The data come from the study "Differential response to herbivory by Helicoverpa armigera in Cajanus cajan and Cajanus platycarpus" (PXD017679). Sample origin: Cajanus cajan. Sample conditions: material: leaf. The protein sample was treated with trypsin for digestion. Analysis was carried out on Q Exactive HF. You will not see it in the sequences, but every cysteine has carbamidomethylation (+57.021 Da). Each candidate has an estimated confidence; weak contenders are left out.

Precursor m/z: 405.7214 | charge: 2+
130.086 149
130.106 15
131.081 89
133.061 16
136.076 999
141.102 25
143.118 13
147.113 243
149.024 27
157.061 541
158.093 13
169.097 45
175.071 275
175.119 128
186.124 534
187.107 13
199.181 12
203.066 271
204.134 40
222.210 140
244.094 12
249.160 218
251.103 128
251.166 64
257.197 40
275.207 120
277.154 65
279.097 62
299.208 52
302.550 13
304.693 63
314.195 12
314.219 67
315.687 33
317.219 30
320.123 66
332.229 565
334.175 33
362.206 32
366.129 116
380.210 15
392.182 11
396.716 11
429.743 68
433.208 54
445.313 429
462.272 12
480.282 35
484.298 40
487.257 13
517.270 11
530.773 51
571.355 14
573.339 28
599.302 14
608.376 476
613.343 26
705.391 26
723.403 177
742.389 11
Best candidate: SDYIGKK [45%]; else DSYIGKK [30%]; else another sequence or form [25%]
The order of two neighbouring residues is in doubt.
Precursor neutral mass: 809.428 Da
Fragment ions (best match): y1-NH3 (130.086) | immonium Y (136.076) | y1 (147.113) | a2 (175.071) | int GK (186.124) | b2 (203.066) | int YI-CO (249.160) | int DY-CO (251.103) | y2-H2O (257.197) | y2 (275.207) | int YI (277.154) | int DY (279.097) | int IGK (299.208) | y5^2+ (304.693) | y3-H2O (314.219) | y3 (332.229) | int YIG (334.175) | y6^2+ (362.206) | b3 (366.129) | int DYI (392.182) | parent-H2O^2+ (396.716) | y4 (445.313) | int YIGK (462.272) | y5 (608.376) | y6-H2O (705.391) | y6 (723.403)